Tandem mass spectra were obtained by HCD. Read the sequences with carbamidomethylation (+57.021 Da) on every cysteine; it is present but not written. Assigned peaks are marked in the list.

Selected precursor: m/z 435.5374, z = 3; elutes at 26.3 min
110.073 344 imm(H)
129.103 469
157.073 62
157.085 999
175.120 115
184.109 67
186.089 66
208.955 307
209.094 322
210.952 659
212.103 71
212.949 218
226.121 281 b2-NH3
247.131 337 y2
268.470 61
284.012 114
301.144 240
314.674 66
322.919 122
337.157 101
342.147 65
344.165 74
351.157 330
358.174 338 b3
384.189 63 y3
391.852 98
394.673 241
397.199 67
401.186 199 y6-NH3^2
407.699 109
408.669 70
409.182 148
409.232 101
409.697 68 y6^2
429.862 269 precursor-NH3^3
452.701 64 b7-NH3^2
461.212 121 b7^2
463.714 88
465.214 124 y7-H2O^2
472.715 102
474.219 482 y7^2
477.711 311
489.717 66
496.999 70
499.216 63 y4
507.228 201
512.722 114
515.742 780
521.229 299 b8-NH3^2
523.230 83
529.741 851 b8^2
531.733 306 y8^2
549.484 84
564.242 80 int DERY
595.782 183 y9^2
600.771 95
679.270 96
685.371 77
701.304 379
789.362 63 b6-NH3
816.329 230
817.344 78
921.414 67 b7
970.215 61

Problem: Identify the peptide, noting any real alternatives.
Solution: {"NKDERYDHLD": 0.99}